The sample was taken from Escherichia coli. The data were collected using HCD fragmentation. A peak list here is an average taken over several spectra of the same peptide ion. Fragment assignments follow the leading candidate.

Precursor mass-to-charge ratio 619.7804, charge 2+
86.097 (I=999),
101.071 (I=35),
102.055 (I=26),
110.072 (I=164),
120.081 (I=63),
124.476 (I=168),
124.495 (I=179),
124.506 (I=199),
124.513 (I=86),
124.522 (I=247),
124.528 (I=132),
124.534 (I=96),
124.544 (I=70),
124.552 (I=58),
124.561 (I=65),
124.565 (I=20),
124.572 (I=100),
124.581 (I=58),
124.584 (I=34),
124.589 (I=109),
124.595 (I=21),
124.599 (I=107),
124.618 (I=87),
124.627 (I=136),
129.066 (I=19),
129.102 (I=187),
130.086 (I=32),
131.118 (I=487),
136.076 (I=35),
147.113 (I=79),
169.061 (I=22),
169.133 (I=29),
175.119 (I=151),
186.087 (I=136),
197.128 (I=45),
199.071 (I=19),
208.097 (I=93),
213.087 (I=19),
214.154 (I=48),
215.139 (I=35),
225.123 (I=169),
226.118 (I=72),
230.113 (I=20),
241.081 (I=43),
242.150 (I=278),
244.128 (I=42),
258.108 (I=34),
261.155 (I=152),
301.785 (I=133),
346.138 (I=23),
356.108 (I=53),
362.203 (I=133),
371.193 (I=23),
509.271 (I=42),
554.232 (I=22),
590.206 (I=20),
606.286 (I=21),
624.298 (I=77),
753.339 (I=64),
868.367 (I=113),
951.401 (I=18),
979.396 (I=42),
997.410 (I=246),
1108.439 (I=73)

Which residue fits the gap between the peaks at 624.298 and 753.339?
gap=129.041; residue=glutamate (E); residue mass=129.043

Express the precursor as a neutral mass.
It is 1237.546 Da, since (m/z − 1.00728) × 2 gives that value.

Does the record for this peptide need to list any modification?
Yes, it has formylation on S6.

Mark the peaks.
147.113 is y1 | 261.155 is y2 | 362.203 is y3 | 509.271 is y4 | 624.298 is y5 | 753.339 is y6 | 868.367 is y7 | 997.410 is y8 | 242.150 is b2 | 371.193 is b3 | 129.102 is y1-H2O | 130.086 is y1-NH3 | 244.128 is y2-NH3 | 606.286 is y5-H2O | 979.396 is y8-H2O | 1108.439 is y9-NH3 | 554.232 is y9-H2O^2+ | 225.123 is b2-NH3 | 214.154 is a2 | 230.113 is internal-QE-CO | 258.108 is internal-QE | 86.097 is L/I immonium | 101.071 is Q immonium | 102.055 is E immonium | 120.081 is F immonium

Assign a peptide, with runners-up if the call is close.
LQEDES(+27.99)FTNK
Confidence: 99%
Not ruled out: nothing close

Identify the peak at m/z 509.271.
Identity of m/z 509.271: y4 - the last 4 residues (FTNK), charge 1+.

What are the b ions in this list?
b2 and b3.